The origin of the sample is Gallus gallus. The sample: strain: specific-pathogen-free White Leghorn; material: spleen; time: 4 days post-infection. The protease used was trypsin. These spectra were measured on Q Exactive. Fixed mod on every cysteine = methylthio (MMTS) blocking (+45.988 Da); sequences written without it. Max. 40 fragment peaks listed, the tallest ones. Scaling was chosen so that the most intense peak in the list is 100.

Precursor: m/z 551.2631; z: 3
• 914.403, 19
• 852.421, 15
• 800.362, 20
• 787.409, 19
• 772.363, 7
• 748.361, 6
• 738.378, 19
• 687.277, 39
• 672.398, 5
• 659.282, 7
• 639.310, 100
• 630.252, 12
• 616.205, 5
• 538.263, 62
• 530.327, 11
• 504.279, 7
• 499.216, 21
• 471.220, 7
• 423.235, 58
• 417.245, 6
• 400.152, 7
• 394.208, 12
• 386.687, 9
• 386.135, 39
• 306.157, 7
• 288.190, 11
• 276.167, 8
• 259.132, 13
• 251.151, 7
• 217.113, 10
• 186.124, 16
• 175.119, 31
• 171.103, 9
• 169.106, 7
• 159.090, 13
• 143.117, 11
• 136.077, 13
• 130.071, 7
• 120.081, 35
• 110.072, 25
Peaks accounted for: [(175.119, "y1 +R"), (276.167, "y2 +T"), (423.235, "y3 +F"), (538.263, "y4 +D"), (639.310, "y5 +T"), (738.378, "y6 +V"), (852.421, "y7 +N"), (386.135, "b3 +VCH"), (499.216, "b4 +L"), (630.252, "b5 +M"), (687.277, "b6 +G"), (800.362, "b7 +I"), (914.403, "b8 +N"), (471.220, "a4"), (659.282, "a6"), (772.363, "a7"), (251.151, "int HL"), (110.072, "Imm-H"), (120.081, "Imm-F")]
Candidates:
1) VCHLMGINVTDFTR [99%]
Mods: only the fixed ones
Elemental formula: C70H114N20O20S3
Error: -0.3 ppm
Backbone bonds with an ion: 11 of 13
Species: Gallus gallus
Residues the ladder does not order: V1-H3